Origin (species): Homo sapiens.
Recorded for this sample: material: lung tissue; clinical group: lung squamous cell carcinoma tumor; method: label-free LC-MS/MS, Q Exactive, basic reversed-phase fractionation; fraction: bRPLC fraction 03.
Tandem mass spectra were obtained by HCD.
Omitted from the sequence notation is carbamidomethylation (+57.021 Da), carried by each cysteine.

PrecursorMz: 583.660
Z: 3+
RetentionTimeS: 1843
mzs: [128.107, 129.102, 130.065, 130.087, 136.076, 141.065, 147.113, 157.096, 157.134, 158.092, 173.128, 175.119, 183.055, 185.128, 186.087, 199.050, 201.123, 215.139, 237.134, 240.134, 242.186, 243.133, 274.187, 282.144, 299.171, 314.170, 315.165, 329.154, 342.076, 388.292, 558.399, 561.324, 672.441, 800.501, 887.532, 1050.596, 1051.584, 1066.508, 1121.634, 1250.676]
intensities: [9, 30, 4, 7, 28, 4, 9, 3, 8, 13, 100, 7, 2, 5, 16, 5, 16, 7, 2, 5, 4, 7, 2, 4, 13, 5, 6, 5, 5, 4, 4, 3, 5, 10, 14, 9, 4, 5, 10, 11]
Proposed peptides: {"SINAIEAYSGANGILKK": "very likely, 90%"}
Elemental formula: C77H129N21O25
Explained intensity: 84%
Source protein: 3-hydroxyisobutyrate dehydrogenase, mitochondrial (HIBADH, P31937)
Neutral mass: 1747.958 Da
Residues whose order the peaks leave open: S1-I2, A4-I5, G10-A11, G13-I14, L15-K16
Peaks accounted for: 173.128 (a2); 129.102 (y1-H2O); 136.076 (imm Y); 186.087 (NA internal); 201.123 (b2); 887.532 (y9); 299.171 (INA internal); 158.092 (NA-CO internal); 1250.676 (y12); 1121.634 (y11); 800.501 (y8); 1050.596 (y10); 147.113 (y1); 157.134 (AI-CO internal); 130.087 (y1-NH3); 243.133 (IE internal); 215.139 (IE-CO internal); 315.165 (b3); 314.170 (AIE internal); 672.441 (y6); 185.128 (AI internal); 242.186 (LK internal); 388.292 (y3); 558.399 (y5); 561.324 (y11++)